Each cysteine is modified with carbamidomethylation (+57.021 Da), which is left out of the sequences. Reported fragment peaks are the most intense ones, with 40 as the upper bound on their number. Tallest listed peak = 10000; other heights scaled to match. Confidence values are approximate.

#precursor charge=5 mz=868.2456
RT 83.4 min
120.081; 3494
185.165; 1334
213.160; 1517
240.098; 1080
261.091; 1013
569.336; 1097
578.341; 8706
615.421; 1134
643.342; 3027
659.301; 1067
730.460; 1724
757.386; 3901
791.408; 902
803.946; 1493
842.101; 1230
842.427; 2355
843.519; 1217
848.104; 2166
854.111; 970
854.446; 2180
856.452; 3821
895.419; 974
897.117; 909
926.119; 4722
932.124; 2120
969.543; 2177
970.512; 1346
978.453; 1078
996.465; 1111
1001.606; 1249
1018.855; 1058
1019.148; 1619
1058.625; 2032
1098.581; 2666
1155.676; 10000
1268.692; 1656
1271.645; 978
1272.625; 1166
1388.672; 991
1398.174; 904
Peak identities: 120.081 immonium F, 185.165 a_2, 213.160 b_2, 261.091 int(ME), 569.336 y_11-H2O++, 578.341 y_11++, 615.421 y_5, 791.408 b_20+++, 932.124 b_24+++, 1001.606 y_9, 1058.625 y_10, 1155.676 y_11, 1271.645 b_22-H2O++
Assignment: VLLALFCHEPCRPLHQLATDSTFSMEQPGGTLDLTLIR (confidence 60%)

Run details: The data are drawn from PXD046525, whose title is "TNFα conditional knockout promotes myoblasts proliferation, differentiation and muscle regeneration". In terms of species, the sample is from Mus musculus. Sample conditions: material: primary myoblasts; genotype: floxed control (Tnf flox); time: 2 days differentiation; extract: nuclear protein fraction. Digestion of the proteins employed trypsin. Mass spectrometer: Orbitrap Exploris 480. Fragmentation method: HCD.